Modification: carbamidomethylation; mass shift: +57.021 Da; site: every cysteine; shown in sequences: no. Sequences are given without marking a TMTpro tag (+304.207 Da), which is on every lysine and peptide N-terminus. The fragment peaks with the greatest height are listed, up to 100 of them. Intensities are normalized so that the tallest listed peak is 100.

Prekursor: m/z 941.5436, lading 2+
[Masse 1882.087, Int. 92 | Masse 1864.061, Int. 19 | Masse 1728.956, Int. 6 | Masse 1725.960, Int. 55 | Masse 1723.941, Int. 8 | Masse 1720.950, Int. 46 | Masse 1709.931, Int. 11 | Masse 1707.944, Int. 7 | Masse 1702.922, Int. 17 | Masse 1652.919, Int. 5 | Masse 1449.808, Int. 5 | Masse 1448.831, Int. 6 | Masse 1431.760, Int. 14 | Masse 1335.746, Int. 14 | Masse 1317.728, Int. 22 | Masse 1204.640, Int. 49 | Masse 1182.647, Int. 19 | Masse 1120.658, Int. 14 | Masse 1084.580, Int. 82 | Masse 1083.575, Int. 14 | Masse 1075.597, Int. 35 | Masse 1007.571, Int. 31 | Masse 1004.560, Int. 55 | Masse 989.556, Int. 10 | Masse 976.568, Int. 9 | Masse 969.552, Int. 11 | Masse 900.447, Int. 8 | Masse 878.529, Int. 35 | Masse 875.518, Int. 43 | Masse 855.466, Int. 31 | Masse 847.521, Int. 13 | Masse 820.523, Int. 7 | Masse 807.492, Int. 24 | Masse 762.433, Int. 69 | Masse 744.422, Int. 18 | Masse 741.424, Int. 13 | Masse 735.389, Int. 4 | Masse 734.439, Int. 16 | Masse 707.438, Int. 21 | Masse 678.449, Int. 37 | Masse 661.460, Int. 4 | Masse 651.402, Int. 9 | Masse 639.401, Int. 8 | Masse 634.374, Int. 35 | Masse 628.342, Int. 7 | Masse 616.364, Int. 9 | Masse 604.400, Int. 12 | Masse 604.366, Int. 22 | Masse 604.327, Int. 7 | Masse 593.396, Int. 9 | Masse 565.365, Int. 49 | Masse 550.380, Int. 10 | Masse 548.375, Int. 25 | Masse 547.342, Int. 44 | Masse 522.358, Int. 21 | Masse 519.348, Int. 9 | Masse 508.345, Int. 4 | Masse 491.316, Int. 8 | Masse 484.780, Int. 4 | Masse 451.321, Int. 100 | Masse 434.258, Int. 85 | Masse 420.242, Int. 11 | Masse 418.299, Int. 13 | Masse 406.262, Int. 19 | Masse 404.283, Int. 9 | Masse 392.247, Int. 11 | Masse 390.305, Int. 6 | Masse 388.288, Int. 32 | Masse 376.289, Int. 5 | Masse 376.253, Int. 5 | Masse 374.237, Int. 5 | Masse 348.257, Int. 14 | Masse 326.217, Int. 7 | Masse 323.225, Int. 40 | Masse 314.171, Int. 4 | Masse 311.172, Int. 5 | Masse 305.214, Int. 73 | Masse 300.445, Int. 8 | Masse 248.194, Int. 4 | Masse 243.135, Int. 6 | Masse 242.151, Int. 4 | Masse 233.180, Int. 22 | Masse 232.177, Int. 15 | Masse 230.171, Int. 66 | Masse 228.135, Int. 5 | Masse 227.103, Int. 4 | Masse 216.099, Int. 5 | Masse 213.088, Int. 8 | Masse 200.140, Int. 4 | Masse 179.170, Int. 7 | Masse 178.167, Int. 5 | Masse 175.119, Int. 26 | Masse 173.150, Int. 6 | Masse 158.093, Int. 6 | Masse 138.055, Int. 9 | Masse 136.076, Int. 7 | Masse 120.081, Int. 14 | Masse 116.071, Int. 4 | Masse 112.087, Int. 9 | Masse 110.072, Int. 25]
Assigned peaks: [(451.32, "y1"), (565.37, "y2"), (678.45, "y3"), (807.49, "y4"), (878.53, "y5"), (1007.57, "y6"), (1120.66, "y7"), (1335.75, "y9"), (1448.83, "y10"), (434.26, "b1"), (547.34, "b2"), (634.37, "b3"), (762.43, "b4"), (875.52, "b5"), (1004.56, "b6"), (1075.60, "b7"), (1204.64, "b8"), (1317.73, "b9"), (1431.76, "b10"), (989.56, "y6-18"), (616.36, "b3-18"), (744.42, "b4-18"), (406.26, "a1"), (519.35, "a2"), (734.44, "a4"), (847.52, "a5"), (976.57, "a6"), (1882.09, "precursor"), (200.14, "int(LN-28)"), (216.10, "int(SQ)"), (228.14, "int(LN)"), (242.15, "int(QI)"), (243.14, "int(IE)"), (314.17, "int(IEA)"), (305.21, "tag ion")]
Likeliest peptide: ELSQIEAELNK, 99%
PTMs: only the fixed ones; Formula: C70[13C]14H142N16[15N]4O27; Theoretical neutral mass: 1881.0704 Da; Precursor error: +1.2 ppm; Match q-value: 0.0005; Protein: Nucleoporin NUP188 (NUP188, Q5SRE5); Location: 28-38; Residues the ladder does not order: none

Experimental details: Taxon: Homo sapiens. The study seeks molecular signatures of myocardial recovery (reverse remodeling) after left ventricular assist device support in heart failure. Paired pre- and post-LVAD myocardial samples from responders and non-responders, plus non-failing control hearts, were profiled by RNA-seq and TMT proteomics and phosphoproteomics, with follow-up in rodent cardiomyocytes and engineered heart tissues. The enzyme used for digestion was trypsin. The mass spectrometer used for acquisition was Q Exactive HF-X. Peaks come from MaxQuant's processed lists, in which most multiply charged fragments are given as 1+.